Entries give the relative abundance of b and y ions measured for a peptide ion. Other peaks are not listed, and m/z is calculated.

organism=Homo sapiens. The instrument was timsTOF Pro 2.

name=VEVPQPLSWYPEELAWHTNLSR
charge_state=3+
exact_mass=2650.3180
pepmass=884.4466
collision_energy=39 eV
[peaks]
229.12 ; intensité 66 [b2]
328.19 ; intensité 27 [b3]
375.24 ; intensité 45 [y3]
457.24 ; intensité 22 [y7 2+]
489.28 ; intensité 34 [y4]
549.30 ; intensité 47 [y9 2+]
553.30 ; intensité 48 [b5]
590.33 ; intensité 33 [y5]
726.87 ; intensité 60 [y12 2+]
727.38 ; intensité 92 [y6]
763.43 ; intensité 41 [b7]
808.40 ; intensité 36 [y13 2+]
850.47 ; intensité 12 [b8]
901.44 ; intensité 39 [y14 2+]
913.46 ; intensité 39 [y7]
944.95 ; intensité 27 [y15 2+]
984.50 ; intensité 31 [y8]
1001.49 ; intensité 27 [y16 2+]
1036.55 ; intensité 22 [b9]
1050.02 ; intensité 67 [y17 2+]
1097.59 ; intensité 13 [y9]
1114.05 ; intensité 27 [y18 2+]
1162.58 ; intensité 100 [y19 2+]
1212.11 ; intensité 29 [y20 2+]
1452.72 ; intensité 21 [y12]
$$$$

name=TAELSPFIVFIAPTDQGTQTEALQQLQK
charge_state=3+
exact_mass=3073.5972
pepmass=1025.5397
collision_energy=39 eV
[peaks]
275.17 ; intensité 88 [y2]
302.13 ; intensité 63 [b3]
388.26 ; intensité 49 [y3]
415.22 ; intensité 62 [b4]
502.25 ; intensité 68 [b5]
516.31 ; intensité 25 [y4]
599.30 ; intensité 24 [b6]
644.37 ; intensité 80 [y5]
746.37 ; intensité 76 [b7]
757.46 ; intensité 88 [y6]
794.40 ; intensité 71 [y14 2+]
828.49 ; intensité 85 [y7]
859.46 ; intensité 51 [b8]
893.45 ; intensité 51 [y16 2+]
928.97 ; intensité 66 [y17 2+]
957.54 ; intensité 11 [y8]
958.52 ; intensité 75 [b9]
1058.58 ; intensité 27 [y9]
1059.05 ; intensité 100 [y19 2+]
1105.59 ; intensité 44 [b10]
1108.58 ; intensité 86 [y20 2+]
1186.64 ; intensité 50 [y10]
1218.68 ; intensité 38 [b11]
1287.18 ; intensité 58 [y23 2+]
1287.69 ; intensité 50 [y11]
1289.71 ; intensité 62 [b12]
1330.70 ; intensité 40 [y24 2+]
1487.81 ; intensité 23 [b14]
$$$$

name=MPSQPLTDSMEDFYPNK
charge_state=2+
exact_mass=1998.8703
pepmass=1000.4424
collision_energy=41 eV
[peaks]
358.21 ; intensité 90 [y3]
444.19 ; intensité 61 [b4]
521.27 ; intensité 100 [y4]
654.33 ; intensité 35 [b6]
870.40 ; intensité 15 [b8]
1088.48 ; intensité 97 [b10]
1130.48 ; intensité 66 [y9]
1346.56 ; intensité 85 [y11]
1556.69 ; intensité 48 [y13]
1642.68 ; intensité 79 [b14]
$$$$

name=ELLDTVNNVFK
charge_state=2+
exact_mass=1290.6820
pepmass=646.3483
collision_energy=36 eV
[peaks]
243.13 ; intensité 40 [b2]
294.18 ; intensité 37 [y2]
393.25 ; intensité 28 [y3]
471.24 ; intensité 18 [b4]
507.29 ; intensité 55 [y4]
572.29 ; intensité 45 [b5]
621.34 ; intensité 32 [y5]
720.40 ; intensité 30 [y6]
785.40 ; intensité 11 [b7]
821.45 ; intensité 60 [y7]
899.45 ; intensité 24 [b8]
936.48 ; intensité 100 [y8]
1049.56 ; intensité 37 [y9]
1162.65 ; intensité 27 [y10]
$$$$

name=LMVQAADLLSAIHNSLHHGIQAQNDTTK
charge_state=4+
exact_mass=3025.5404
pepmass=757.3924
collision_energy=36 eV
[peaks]
245.13 ; intensité 95 [b2]
248.16 ; intensité 87 [y2]
344.20 ; intensité 56 [b3]
472.26 ; intensité 8 [b4]
543.30 ; intensité 32 [b5]
606.80 ; intensité 100 [y11 2+]
675.33 ; intensité 18 [y12 2+]
729.36 ; intensité 19 [b7]
739.40 ; intensité 36 [b14 2+]
775.39 ; intensité 94 [y14 2+]
832.41 ; intensité 60 [y15 2+]
842.44 ; intensité 67 [b8]
900.94 ; intensité 60 [y16 2+]
905.43 ; intensité 50 [y8]
907.98 ; intensité 53 [b17 2+]
957.48 ; intensité 22 [y17 2+]
993.00 ; intensité 70 [y18 2+]
1018.52 ; intensité 37 [y9]
1036.52 ; intensité 57 [y19 2+]
1075.54 ; intensité 49 [y10]
1093.06 ; intensité 52 [y20 2+]
1149.60 ; intensité 26 [y21 2+]
1207.11 ; intensité 42 [y22 2+]
1212.60 ; intensité 20 [y11]
1278.15 ; intensité 19 [y24 2+]
1342.18 ; intensité 61 [y25 2+]
$$$$

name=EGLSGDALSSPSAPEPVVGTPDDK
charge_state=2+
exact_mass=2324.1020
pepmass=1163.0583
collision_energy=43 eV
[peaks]
474.22 ; intensité 100 [y4]
632.29 ; intensité 85 [y6]
830.39 ; intensité 49 [b9]
917.42 ; intensité 49 [b10]
1153.57 ; intensité 63 [y11]
1172.54 ; intensité 80 [b13]
1408.70 ; intensité 14 [y14]
1495.73 ; intensité 86 [y15]
$$$$

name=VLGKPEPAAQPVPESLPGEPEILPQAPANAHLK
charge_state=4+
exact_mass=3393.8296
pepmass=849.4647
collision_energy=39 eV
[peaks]
361.22 ; intensité 27 [b7 2+]
375.72 ; intensité 25 [y7 2+]
397.26 ; intensité 10 [y3]
398.28 ; intensité 21 [b4]
432.25 ; intensité 50 [b9 2+]
468.29 ; intensité 34 [y4]
475.26 ; intensité 15 [y9 2+]
495.33 ; intensité 27 [b5]
496.28 ; intensité 51 [b10 2+]
523.79 ; intensité 100 [y10 2+]
544.81 ; intensité 18 [b11 2+]
580.33 ; intensité 26 [y11 2+]
582.34 ; intensité 21 [y5]
594.34 ; intensité 55 [b12 2+]
624.37 ; intensité 16 [b6]
642.87 ; intensité 17 [b13 2+]
653.37 ; intensité 12 [y6]
721.42 ; intensité 20 [b7]
749.92 ; intensité 20 [y14 2+]
750.43 ; intensité 40 [y7]
792.46 ; intensité 20 [b8]
807.45 ; intensité 21 [b16 2+]
821.46 ; intensité 35 [y8]
842.95 ; intensité 23 [y16 2+]
855.97 ; intensité 9 [b17 2+]
863.50 ; intensité 31 [b9]
891.48 ; intensité 26 [y17 2+]
948.02 ; intensité 17 [y18 2+]
949.01 ; intensité 21 [b19 2+]
949.52 ; intensité 16 [y9]
991.54 ; intensité 23 [y19 2+]
991.56 ; intensité 55 [b10]
1046.57 ; intensité 44 [y10]
1062.05 ; intensité 19 [b21 2+]
1088.61 ; intensité 10 [b11]
1104.59 ; intensité 87 [y21 2+]
1118.60 ; intensité 11 [b22 2+]
1159.66 ; intensité 27 [y11]
1175.14 ; intensité 7 [b23 2+]
1187.68 ; intensité 39 [b12]
1202.65 ; intensité 21 [y23 2+]
1272.74 ; intensité 7 [y12]
1401.78 ; intensité 19 [y13]
1498.84 ; intensité 9 [y14]
1613.89 ; intensité 10 [b16]
1684.90 ; intensité 6 [y16]
$$$$

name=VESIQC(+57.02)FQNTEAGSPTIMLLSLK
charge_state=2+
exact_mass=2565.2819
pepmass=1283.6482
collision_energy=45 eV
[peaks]
573.40 ; intensité 100 [y5]
864.39 ; intensité 75 [b7]
1207.54 ; intensité 48 [b10]
1407.62 ; intensité 56 [b12]
1574.85 ; intensité 39 [y15]
$$$$

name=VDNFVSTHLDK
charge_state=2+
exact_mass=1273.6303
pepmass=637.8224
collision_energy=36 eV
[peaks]
215.10 ; intensité 12 [b2]
329.15 ; intensité 100 [b3]
375.22 ; intensité 28 [y3]
476.21 ; intensité 33 [b4]
512.28 ; intensité 64 [y4]
613.33 ; intensité 23 [y5]
700.36 ; intensité 23 [y6]
799.43 ; intensité 37 [y7]
946.50 ; intensité 37 [y8]
1060.54 ; intensité 38 [y9]
1175.57 ; intensité 5 [y10]
$$$$